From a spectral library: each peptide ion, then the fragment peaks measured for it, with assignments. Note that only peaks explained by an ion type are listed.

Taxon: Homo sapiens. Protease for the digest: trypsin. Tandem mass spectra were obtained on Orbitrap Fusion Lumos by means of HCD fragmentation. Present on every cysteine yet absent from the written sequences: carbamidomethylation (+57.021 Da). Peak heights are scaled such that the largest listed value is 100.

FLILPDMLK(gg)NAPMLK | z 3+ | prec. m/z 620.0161
686.36 / 100 y11^2+
233.16 / 66 a2
261.16 / 43 b2
1371.70 / 30 y11
488.29 / 28 y4
742.90 / 22 y12^2+
915.50 / 18 y7
199.18 / 17 internal LI-CO
673.37 / 17 y6
227.17 / 13 internal LI
1028.59 / 12 y8
213.09 / 11 internal PD
374.24 / 10 b3
260.20 / 10 y2
1159.62 / 9 y9
677.85 / 8 y11-NH3^2+
344.13 / 7 internal PDM
1274.65 / 6 y10
559.33 / 6 y5
391.24 / 3 y3
514.80 / 3 y8^2+
Posterior probability: 0.99

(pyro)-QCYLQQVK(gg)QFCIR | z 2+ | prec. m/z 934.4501
965.50 / 100 y6
435.13 / 94 b3
1064.56 / 84 y7
1192.62 / 72 y8
1320.69 / 58 y9
723.36 / 54 y5
548.22 / 46 b4
595.30 / 37 y4
804.33 / 33 b6
175.12 / 29 y1
448.24 / 29 y3
272.07 / 27 b2
1303.64 / 24 y9-NH3
Posterior probability: 0.99